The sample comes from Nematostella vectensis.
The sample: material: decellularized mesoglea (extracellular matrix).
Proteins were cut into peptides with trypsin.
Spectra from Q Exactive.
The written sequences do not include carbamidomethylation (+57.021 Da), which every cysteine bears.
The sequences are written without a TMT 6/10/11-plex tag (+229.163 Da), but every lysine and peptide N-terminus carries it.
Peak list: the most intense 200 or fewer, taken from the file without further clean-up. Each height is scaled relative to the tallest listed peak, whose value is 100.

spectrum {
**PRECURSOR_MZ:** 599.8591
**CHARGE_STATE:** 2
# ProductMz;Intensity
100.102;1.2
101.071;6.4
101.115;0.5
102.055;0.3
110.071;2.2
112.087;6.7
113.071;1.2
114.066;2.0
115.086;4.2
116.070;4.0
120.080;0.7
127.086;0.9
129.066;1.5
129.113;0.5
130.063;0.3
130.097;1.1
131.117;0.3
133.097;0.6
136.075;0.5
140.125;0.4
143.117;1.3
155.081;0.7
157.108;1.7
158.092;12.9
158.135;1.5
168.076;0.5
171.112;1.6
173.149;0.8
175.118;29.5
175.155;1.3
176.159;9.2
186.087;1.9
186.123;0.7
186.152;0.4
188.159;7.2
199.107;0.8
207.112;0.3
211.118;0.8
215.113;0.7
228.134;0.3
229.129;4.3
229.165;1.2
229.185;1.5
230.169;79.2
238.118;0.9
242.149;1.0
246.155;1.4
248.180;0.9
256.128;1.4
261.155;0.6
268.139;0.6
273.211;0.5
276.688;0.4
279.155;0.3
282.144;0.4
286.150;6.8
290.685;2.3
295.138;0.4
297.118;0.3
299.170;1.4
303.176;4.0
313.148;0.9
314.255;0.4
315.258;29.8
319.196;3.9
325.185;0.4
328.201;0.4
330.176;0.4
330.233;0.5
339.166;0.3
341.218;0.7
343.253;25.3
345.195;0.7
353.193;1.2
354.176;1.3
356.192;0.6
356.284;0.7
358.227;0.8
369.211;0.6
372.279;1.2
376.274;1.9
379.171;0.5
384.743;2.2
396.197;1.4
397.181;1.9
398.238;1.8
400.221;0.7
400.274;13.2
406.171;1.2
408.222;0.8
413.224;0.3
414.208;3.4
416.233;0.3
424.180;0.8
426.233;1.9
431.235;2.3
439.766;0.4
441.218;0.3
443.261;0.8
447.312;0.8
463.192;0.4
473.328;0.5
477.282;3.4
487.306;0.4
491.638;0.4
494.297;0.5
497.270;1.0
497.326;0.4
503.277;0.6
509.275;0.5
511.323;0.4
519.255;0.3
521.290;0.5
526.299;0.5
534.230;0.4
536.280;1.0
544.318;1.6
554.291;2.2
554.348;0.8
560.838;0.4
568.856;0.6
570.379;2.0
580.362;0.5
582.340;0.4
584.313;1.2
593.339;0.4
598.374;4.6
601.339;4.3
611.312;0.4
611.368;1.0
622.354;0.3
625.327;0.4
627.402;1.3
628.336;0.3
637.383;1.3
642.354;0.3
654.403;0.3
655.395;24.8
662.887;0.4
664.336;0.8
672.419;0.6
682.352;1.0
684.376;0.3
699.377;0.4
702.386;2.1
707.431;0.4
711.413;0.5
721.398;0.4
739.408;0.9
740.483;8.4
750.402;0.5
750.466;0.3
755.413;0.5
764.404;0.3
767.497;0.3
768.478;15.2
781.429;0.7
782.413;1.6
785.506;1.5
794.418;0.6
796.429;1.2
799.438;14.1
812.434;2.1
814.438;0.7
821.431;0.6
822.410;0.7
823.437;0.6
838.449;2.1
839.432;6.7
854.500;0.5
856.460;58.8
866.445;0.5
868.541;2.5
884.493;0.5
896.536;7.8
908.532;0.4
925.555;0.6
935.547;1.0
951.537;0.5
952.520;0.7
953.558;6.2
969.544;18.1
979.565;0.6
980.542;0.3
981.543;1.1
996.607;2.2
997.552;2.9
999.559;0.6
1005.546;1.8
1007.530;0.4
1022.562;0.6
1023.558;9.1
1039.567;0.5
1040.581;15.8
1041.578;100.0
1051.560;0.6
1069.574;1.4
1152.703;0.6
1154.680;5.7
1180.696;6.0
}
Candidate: IGPTGLQGAR
Certainty: near certain, 99%
Runners-up: none close
Modifications: only the fixed ones | Molecular formula: C49[13C]4H92N15[15N]O15 | Matched intensity: 58% | Backbone bonds with an ion: 8 of 9 | Precursor neutral mass: 1197.704 Da | Peptide ends: one end was not made by the enzyme | Order not fixed by the main ion series: T4-G5
Explained peaks: 230.17: whole tag | 856.46: y9 | 315.26: a1 | 175.12: y1 | 343.25: b1 | 655.40: b5 | 768.48: b6 | 799.44: y8 | 400.27: b2 | 158.09: y1-NH3 | 740.48: a6 | 896.54: b7 | 286.15: y3-NH3 | 839.43: y9-NH3 | 112.09: immonium R-NH3 | 101.07: immonium Q | 953.56: b8 | 229.13: y2-NH3 | 303.18: y3 | 414.21: y4-NH3 | 868.54: a7 | 431.24: y4 | 554.29: internal-PTGLQG | 702.39: y7 | 838.45: y9-H2O | 186.09: internal-QG | 157.11: y1-H2O | 171.11: internal-GL | 782.41: y8-NH3 | 544.32: y5 | 129.07: internal-GA | 256.13: internal-GPT | 246.16: y2 | 299.17: internal-GLQ | 637.38: b5-H2O | 627.40: a5 | 143.12: internal-GL-CO | 372.28: a2 | 584.31: y6-NH3 | 242.15: internal-LQ | 497.27: internal-PTGLQ | 935.55: b8-H2O | 238.12: internal-GPT-H2O | 313.15: internal-GPTG | 127.09: internal-GP-CO | 199.11: internal-PT | 400.22: y8++ | 781.43: y8-H2O | 155.08: internal-GP | 369.21: internal-PTGL | 356.19: internal-GLQG | 129.11: immonium R | 580.36: b4-H2O | 497.33: b3 | 750.47: b6-H2O | 684.38: y7-H2O | 413.22: y4-H2O